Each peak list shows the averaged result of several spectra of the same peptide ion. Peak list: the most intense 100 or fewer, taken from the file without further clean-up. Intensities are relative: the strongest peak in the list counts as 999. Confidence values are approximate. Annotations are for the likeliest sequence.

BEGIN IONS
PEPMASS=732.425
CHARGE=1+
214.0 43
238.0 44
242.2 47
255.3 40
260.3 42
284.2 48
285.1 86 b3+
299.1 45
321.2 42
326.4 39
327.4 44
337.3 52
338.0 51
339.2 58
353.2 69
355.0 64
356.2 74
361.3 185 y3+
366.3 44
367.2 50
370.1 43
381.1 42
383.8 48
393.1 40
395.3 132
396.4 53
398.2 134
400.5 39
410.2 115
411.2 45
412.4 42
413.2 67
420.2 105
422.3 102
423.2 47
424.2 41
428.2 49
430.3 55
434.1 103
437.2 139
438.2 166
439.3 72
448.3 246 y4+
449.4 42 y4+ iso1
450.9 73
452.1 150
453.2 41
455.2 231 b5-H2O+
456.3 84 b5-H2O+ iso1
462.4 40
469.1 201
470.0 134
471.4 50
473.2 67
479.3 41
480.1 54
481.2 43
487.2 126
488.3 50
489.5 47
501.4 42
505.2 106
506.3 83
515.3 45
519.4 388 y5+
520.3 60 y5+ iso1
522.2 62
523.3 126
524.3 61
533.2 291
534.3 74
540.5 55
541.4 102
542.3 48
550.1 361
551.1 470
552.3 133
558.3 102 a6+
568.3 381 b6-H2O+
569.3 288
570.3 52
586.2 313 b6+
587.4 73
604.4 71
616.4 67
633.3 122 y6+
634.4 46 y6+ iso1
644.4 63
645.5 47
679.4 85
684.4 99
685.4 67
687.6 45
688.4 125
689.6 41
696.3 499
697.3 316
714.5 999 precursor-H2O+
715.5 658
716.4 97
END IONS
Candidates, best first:
  VNASTLK - firm
Mods: none; Intensity explained: 28%; Backbone bonds with an ion: 5 of 6

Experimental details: The sample under study is from Escherichia coli. Ion dissociation was performed by CID. The fragment scans are low resolution (about ±0.5 m/z).